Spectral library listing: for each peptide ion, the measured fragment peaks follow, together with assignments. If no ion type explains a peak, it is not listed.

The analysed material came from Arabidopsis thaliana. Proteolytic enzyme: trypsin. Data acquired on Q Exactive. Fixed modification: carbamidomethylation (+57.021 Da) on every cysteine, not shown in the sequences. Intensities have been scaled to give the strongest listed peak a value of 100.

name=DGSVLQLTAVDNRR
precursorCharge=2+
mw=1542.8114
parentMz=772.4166
# Mass|Int.|Ion
445.2695|18|y3
536.8011|6|y9(2+)
593.3419|10|y10(2+)
600.3080|4|b6
642.3329|5|y5-NH3
686.3964|4|y12(2+)
705.8943|7|y13-H2O(2+)
714.9086|100|y13(2+)
763.4133|34|precursor-H2O(2+)
796.4149|3|b8-H2O
814.4277|19|b8
831.4506|8|y7
927.5095|18|y8-NH3
944.5377|6|y8
1055.5664|16|y9-NH3
1072.5844|8|y9
1168.6541|15|y10-NH3
Assignment confidence: 99%

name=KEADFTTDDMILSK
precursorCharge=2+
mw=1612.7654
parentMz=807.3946
# Mass|Int.|Ion
329.1889|9|b3
347.2361|33|y3
444.2155|18|b4
512.2137|7|b9(2+)
692.3294|6|b6
706.3807|16|y6
793.3784|5|b7
798.3827|34|precursor-H2O(2+)
821.4133|10|y7
908.3994|12|b8
922.4595|32|y8
1005.4300|12|b9-H2O
1136.4565|12|b10-H2O
1154.4707|94|b10
1170.5773|44|y10
1249.5361|12|b11-H2O
1267.5599|100|b11
1285.6058|36|y11
1356.6393|100|y12
1380.6466|42|b12
1467.6680|23|b13
1485.6877|71|y13
Assignment confidence: 99%

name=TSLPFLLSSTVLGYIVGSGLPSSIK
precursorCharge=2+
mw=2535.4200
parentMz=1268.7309
# Mass|Int.|Ion
471.2991|7|int(LPFL)
531.3170|43|y5
558.3345|5|int(PFLLS)
641.3705|10|b6-H2O
644.4017|5|y6
659.3720|4|b6
701.4157|9|y7
754.4476|7|b7-H2O
788.4590|10|y8
845.4738|23|y9
944.5562|17|y10
1220.6881|15|y12
1277.7194|85|y13
1390.8047|66|y14
1590.9045|40|y16
1677.9445|42|y17
1764.9836|100|y18
1878.0535|56|y19
Assignment confidence: 90%